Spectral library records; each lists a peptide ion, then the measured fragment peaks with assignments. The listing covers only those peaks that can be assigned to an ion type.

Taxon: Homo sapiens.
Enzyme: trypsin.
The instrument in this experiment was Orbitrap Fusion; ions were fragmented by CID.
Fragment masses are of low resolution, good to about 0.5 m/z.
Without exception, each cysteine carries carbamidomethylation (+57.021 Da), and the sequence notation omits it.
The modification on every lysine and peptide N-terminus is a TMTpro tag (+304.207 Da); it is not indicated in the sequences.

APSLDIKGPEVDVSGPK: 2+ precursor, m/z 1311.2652
#1 605.41 (22) <y3>
#2 692.44 (16) <y4>
#3 788.34 (21) <b5>
#4 791.50 (13) <y5>
#5 901.60 (11) <b6>
#6 902.56 (8) <b6 M+1>
#7 965.57 (8) <b13²⁺>
#8 1005.60 (10) <y7>
#9 1114.69 (8) <y16-H2O²⁺>
#10 1124.04 (100) <y16²⁺>
#11 1231.60 (10) <y9>
#12 1288.82 (21) <y10>
#13 1289.82 (15) <y10 M+1>
#14 1333.95 (29) <b7>
#15 1334.87 (14) <b7 M+1>
#16 1390.80 (15) <b8>
#17 1716.01 (8) <b11>
#18 1720.91 (7) <y11>
#19 1831.02 (17) <b12>
#20 1832.07 (17) <b12 M+1>
#21 1834.12 (27) <y12>
#22 1835.12 (17) <y12 M+1>
#23 1930.16 (14) <b13>
P(correct): 99%

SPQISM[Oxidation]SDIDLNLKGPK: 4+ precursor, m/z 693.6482
#1 392.28 (9) <b1>
#2 451.32 (4) <y1>
#3 519.54 (61) <y4²⁺>
#4 548.37 (33) <y2>
#5 549.39 (13) <y2 M+1>
#6 575.97 (16) <y5²⁺>
#7 584.06 (14) <b8²⁺>
#8 605.40 (100) <y3>
#9 606.42 (21) <y3 M+1>
#10 617.39 (6) <b3>
#11 633.07 (20) <y6²⁺>
#12 730.43 (22) <b4>
#13 731.37 (6) <b4 M+1>
#14 746.79 (13) <y8²⁺>
#15 861.19 (6) <y10²⁺>
#16 868.15 (91) <b13²⁺>
#17 1084.29 (7) <b14²⁺>
#18 1112.87 (14) <b15²⁺>
P(correct): 99%

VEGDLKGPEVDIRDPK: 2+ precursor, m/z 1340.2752
#1 548.42 (43) <y2>
#2 549.40 (16) <y2 M+1>
#3 705.44 (16) <b4>
#4 819.58 (5) <y4>
#5 932.61 (100) <y5>
#6 933.62 (48) <y5 M+1>
#7 988.42 (27) <y12²⁺>
#8 1047.71 (7) <y6>
#9 1048.79 (4) <y6 M+1>
#10 1066.54 (21) <b14²⁺>
#11 1074.42 (11) <y14²⁺>
#12 1250.93 (21) <b6>
#13 1251.83 (17) <b6 M+1>
#14 1307.88 (9) <b7>
#15 1308.92 (4) <b7 M+1>
#16 1372.87 (4) <y9>
#17 1429.85 (16) <y10>
#18 1534.05 (6) <b9>
#19 1633.01 (4) <b10>
#20 1748.00 (66) <b11>
#21 1749.00 (62) <b11 M+1>
#22 1862.28 (7) <y11>
#23 1863.12 (6) <y11 M+1>
#24 1975.20 (13) <y12>
#25 1976.14 (15) <y12 M+1>
P(correct): 99%